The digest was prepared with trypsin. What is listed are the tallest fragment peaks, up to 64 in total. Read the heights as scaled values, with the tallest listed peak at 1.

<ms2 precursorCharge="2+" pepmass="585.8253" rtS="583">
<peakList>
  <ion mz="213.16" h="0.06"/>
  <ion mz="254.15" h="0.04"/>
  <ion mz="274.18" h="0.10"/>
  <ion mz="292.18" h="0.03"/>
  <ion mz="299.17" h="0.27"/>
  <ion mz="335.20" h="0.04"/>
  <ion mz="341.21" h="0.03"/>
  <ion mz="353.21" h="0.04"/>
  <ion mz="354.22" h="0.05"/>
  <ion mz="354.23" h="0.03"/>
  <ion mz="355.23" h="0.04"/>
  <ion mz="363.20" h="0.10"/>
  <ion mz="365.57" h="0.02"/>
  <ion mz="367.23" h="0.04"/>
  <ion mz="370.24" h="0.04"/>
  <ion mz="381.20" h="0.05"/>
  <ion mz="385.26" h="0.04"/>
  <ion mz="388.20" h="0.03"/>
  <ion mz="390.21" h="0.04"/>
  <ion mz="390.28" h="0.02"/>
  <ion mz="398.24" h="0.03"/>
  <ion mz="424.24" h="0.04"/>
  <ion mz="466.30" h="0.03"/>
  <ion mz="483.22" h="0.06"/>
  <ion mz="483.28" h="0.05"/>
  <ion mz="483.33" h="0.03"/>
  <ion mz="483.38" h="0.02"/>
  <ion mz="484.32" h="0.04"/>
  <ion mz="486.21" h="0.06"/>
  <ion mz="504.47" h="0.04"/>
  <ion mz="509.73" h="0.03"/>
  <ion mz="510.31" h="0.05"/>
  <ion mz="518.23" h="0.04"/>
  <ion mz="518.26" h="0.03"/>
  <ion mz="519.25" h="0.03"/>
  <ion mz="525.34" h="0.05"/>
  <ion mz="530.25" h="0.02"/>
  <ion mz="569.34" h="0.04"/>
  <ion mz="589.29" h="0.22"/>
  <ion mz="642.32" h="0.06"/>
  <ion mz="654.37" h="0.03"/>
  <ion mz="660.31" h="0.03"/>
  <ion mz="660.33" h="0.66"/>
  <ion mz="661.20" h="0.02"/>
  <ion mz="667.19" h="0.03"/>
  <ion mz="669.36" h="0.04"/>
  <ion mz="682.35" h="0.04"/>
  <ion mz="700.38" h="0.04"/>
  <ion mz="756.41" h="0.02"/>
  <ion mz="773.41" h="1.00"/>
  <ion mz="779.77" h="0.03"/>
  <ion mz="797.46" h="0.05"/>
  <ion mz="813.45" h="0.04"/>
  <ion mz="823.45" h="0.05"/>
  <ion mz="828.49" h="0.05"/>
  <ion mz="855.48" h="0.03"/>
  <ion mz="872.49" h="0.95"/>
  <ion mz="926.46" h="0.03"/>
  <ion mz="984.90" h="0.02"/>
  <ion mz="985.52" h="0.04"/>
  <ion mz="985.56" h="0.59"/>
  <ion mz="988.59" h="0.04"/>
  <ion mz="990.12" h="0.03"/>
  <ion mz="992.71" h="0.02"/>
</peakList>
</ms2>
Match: GQLVLAAEDVR (very high, 99%)
Mass error: -3.7 ppm
Intensity explained: 66%
Bond coverage: 7 of 10
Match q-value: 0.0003
Order not shown by the fragments: G1-Q2, E8-D9, V10-R11
Peaks accounted for:
ion	m/z
y2	274.18
b3	299.17
VLAA internal	355.23
b4	398.24
y4	518.26
y5	589.29
y6-H2O	642.32
y6	660.33
y7	773.41
y8	872.49
y9	985.56